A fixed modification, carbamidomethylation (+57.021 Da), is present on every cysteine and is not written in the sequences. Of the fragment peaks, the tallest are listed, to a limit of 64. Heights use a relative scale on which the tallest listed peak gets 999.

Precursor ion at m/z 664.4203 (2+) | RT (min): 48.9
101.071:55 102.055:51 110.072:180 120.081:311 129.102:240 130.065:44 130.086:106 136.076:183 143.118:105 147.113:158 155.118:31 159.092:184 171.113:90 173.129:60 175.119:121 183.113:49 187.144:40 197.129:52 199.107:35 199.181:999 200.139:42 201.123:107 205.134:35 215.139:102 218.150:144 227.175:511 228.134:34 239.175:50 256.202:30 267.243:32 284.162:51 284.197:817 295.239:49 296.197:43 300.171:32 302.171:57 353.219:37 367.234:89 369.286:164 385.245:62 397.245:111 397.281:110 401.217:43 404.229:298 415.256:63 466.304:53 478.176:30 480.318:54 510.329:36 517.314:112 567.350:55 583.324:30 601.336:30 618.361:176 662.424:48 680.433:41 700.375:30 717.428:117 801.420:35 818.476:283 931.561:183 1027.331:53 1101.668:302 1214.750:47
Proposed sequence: ILGLLTVTLWAK
Confidence: 0.99
Modifications: none; Calculated mass: 1326.8275 Da; Precursor mass error: -1.1 ppm; Bonds covered: 11 of 11; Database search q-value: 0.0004; Source protein: High molecular weight rhoptry protein 2 (RhopH2, C0H571); Residues whose order the peaks leave open: none
Fragment assignments:
101.071 55 unknown
102.055 51 unknown
110.072 180 unknown
120.081 311 unknown
129.102 240 y1-H2O
130.065 44 unknown
130.086 106 y1-NH3
136.076 183 unknown
143.118 105 internal LG-CO
147.113 158 y1
155.118 31 unknown
159.092 184 imm(W)
171.113 90 internal LG
173.129 60 unknown
175.119 121 unknown
183.113 49 unknown
187.144 40 internal LT-CO
197.129 52 internal LT-H2O
199.107 35 unknown
199.181 999 a2
200.139 42 y2-H2O
201.123 107 y2-NH3
205.134 35 unknown
215.139 102 internal LT
218.150 144 y2
227.175 511 b2
228.134 34 unknown
239.175 50 unknown
256.202 30 a3
267.243 32 unknown
284.162 51 internal TVT-H2O
284.197 817 b3
295.239 49 unknown
296.197 43 unknown
300.171 32 internal LW
302.171 57 internal TVT
353.219 37 unknown
367.234 89 unknown
369.286 164 a4
385.245 62 internal GLLT
397.245 111 unknown
397.281 110 b4
401.217 43 internal TLW
404.229 298 y3
415.256 63 internal LTVT
466.304 53 unknown
478.176 30 unknown
480.318 54 unknown
510.329 36 unknown
517.314 112 y4
567.350 55 unknown
583.324 30 unknown
601.336 30 y5-NH3
618.361 176 y5
662.424 48 unknown
680.433 41 unknown
700.375 30 unknown
717.428 117 y6
801.420 35 unknown
818.476 283 y7
931.561 183 y8
1027.331 53 unknown
1101.668 302 y10
1214.750 47 y11

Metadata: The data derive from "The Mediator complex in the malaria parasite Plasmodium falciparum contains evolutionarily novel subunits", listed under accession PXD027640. Sample organism: Plasmodium falciparum 3D7. Co-immunoprecipitation of HA-tagged PfMed31 from P. falciparum 3D7 parasites; bound proteins analysed by LC-MS/MS on a Q Exactive. Recorded for this sample: strain: 3D7; genotype: PfMed31 HA-tagged; treatment: bait: PfMed31-HA. Digest: trypsin. Instrument used: Q Exactive.